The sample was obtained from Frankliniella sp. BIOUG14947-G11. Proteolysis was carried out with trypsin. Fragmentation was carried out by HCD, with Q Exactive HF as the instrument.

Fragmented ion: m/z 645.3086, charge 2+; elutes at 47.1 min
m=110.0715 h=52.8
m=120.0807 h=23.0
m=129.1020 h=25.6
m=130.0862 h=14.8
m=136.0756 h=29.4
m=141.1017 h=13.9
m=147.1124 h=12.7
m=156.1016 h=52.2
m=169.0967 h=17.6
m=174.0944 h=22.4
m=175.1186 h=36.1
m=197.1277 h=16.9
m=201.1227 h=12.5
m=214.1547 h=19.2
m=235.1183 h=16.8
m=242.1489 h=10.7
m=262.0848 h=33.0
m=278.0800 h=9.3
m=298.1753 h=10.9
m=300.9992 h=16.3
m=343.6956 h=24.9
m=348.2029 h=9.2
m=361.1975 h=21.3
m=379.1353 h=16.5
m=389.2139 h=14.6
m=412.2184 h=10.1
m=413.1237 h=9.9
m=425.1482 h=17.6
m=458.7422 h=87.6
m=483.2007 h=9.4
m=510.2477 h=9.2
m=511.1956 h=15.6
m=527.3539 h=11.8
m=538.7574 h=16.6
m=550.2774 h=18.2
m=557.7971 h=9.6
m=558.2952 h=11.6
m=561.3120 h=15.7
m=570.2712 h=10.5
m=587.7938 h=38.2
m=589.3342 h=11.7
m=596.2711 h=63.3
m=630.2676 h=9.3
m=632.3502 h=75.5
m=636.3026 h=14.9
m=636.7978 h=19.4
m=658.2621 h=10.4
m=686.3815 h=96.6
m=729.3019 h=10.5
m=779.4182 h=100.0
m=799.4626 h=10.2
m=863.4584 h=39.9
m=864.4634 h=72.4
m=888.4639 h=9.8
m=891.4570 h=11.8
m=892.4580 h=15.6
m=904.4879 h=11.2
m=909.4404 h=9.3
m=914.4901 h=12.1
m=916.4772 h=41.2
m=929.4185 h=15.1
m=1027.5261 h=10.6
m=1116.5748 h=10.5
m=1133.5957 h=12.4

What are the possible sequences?
* TYDMFAK(+72.02)WR (fairly confident)

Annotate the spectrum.
y5 (779.4182) | y4 (632.3502) | y1 (175.1186) | imm. Y (136.0756) | imm. F (120.0807) | y2 (361.1975) | parent-NH3++ (636.7978) | y3 (561.3120) | b7 (929.4185) | parent-H2O++ (636.3026) | b5 (658.2621)

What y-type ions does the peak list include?
y1, y2, y3, y4 and y5.

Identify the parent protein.
Chromatin assembly factor 1 subunit A-B-like isoform X1 (LOC113213237, A0A6J1T8K0, Frankliniella occidentalis), residues 271 to 279.